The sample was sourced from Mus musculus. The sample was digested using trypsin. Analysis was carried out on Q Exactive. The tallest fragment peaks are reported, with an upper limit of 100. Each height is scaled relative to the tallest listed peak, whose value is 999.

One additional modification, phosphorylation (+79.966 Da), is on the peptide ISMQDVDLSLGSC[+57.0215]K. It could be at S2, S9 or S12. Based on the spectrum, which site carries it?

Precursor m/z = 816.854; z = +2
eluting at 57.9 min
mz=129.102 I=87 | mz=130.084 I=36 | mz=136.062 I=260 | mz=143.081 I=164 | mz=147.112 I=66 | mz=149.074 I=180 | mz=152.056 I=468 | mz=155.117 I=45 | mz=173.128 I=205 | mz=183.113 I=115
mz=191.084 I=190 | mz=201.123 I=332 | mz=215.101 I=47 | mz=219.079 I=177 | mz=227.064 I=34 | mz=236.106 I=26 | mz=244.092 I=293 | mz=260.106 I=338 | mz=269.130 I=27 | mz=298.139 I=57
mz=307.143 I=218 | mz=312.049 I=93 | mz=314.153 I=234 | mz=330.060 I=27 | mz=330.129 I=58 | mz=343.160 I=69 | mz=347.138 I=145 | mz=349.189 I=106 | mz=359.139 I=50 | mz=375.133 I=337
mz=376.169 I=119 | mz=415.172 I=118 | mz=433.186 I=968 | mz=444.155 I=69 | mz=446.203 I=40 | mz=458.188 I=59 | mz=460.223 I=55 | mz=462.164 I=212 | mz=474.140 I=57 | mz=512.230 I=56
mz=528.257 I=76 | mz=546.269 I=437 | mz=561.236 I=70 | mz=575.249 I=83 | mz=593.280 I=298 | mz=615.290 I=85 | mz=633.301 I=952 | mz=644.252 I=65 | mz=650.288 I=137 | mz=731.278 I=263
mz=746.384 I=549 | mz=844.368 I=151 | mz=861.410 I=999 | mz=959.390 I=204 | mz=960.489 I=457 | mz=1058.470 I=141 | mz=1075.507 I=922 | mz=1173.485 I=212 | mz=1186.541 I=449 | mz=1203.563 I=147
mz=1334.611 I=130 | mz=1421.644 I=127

Site: S12. Peptide: ISMQDVDLSLGS[+79.9663]C[+57.0215]K. y3 at 474.140 and y5 at 644.252 can be matched with the modification on S12, but not with it on S9. With the modification on S12 there is a fit to b2 at 201.123, y6 at 731.278 and y10 at 1173.485; with it on S2 there is not.

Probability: 99%
Peak identities:
m/z 861.410: y8-98
m/z 433.186: y4-98
m/z 633.301: y6-98
m/z 1075.507: y10-98
m/z 746.384: y7-98
m/z 960.489: y9-98
m/z 546.269: y5-98
m/z 260.106: internal MQ
m/z 375.133: internal MQD
m/z 201.123: b2
m/z 244.092: internal QD
m/z 731.278: y6
m/z 314.153: b3-18
m/z 307.143: y2
m/z 1173.485: y10
m/z 462.164: internal SMQD
m/z 173.128: a2
m/z 959.390: y8
m/z 191.084: internal SM-28
m/z 219.079: internal SM
m/z 844.368: y7
m/z 1203.563: y11-98
m/z 347.138: internal SMQ
m/z 1058.470: y9
m/z 1334.611: y12-98
m/z 1421.644: y13-98
m/z 376.169: y3-98
m/z 183.113: b2-18
m/z 129.102: y1-18
m/z 575.249: b5
m/z 343.160: internal QDV
m/z 147.112: y1
m/z 644.252: y5
m/z 458.188: internal QDVD
m/z 330.129: internal DVD
m/z 474.140: y3
m/z 460.223: b4
m/z 215.101: internal DV
m/z 130.084: y1-17